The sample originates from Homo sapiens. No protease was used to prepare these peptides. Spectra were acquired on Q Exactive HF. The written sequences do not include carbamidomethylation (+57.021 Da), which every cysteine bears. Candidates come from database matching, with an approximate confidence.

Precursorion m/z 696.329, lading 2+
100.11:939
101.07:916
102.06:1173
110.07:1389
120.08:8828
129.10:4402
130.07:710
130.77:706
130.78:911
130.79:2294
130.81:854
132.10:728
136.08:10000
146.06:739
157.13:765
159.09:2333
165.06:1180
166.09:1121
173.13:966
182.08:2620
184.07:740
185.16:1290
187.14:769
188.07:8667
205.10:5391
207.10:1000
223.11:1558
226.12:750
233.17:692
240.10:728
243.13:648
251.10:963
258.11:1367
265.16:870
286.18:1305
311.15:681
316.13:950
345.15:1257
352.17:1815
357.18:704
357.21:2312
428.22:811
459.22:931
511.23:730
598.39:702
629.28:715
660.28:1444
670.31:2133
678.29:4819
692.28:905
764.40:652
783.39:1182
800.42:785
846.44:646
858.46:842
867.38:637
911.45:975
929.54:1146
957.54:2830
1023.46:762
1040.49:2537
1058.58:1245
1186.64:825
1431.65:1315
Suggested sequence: LPESENLQEFW
ID confidence: 99%
Could also be: n/a
Mods: none
Elemental formula: C64H90N14O21
Intensity explained: 27%
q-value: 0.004
Protein match: Fatty acid synthase (FASN, P49327)
Protein positions: 13-23
Protein's organism: Homo sapiens
Precursor neutral mass: 1390.643 Da
Peak labels: {"y1": 205.10, "y2": 352.17, "b6": 670.31, "b7": 783.39, "b8": 911.45, "b9": 1040.49, "b9-NH3": 1023.46, "ENL internal": 357.18, "Imm-Q": 101.07, "Imm-E": 102.06, "Imm-F": 120.08, "Imm-W": 159.09}